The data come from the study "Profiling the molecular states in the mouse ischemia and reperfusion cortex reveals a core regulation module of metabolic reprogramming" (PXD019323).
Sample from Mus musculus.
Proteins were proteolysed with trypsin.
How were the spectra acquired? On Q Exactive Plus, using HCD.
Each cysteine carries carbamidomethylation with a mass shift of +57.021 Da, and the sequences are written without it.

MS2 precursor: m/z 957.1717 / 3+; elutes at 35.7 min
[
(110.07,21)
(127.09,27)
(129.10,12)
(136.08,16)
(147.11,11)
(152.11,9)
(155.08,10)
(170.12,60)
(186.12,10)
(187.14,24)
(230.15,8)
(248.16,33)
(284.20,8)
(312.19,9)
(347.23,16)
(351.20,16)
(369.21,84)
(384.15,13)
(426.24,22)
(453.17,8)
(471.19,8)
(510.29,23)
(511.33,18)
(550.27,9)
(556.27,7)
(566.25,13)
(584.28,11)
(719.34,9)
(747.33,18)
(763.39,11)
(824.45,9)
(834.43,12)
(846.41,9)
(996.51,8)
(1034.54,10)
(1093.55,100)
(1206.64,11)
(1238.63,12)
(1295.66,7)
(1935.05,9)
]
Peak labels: 147.11 is y1; 248.16 is y2; 347.23 is y3; 510.29 is y4; 312.19 is y5++; 824.45 is y7; 996.51 is y9; 1093.55 is y10; 1206.64 is y11; 834.43 is y25+++; 155.08 is b2; 369.21 is b3; 426.24 is b4; 129.10 is y1-H2O; 230.15 is y2-H2O; 351.20 is b3-H2O; 127.09 is a2; 384.15 is PGDN internal; 471.19 is PGDNS internal; 110.07 is imm(H); 136.08 is imm(Y)
Rank 1: GPK[+86.0368]GLGFSIAGGVGNQHIPGDNSIYVTK (0.40)
Neutral mass: 2868.493 Da